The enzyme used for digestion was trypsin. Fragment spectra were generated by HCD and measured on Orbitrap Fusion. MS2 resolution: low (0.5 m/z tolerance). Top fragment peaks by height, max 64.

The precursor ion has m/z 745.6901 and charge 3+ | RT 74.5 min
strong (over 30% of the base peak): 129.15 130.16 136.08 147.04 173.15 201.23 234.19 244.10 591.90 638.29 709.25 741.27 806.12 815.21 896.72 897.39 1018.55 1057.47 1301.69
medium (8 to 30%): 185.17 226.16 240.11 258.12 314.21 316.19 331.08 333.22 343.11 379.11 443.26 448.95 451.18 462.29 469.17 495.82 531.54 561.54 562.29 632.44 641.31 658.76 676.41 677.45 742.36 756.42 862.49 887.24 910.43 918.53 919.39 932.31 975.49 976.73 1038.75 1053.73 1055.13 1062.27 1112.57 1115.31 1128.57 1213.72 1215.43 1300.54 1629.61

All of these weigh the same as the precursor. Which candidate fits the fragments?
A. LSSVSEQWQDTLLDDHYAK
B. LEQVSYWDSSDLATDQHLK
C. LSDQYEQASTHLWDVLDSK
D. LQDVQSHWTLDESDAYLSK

Best fit: C
Per candidate, the matched b and y ions number 2 for A, 3 for B, 15 for C and 2 for D.

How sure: 0.99
Explained peaks: y1-H2O 129.15, y2 234.19, immonium Y 136.08, y14(2+) 815.21, b2 201.23, y15(2+) 896.72, a2 173.15, y14-H2O(2+) 806.12, y1 147.04, y12-H2O(2+) 677.45, y6 676.41, b8-NH3 918.53, b3 316.19, y7 862.49, b10(2+) 562.29, y8 975.49, y10 1213.72, y4 462.29, y9 1112.57, y5 561.54, y11 1300.54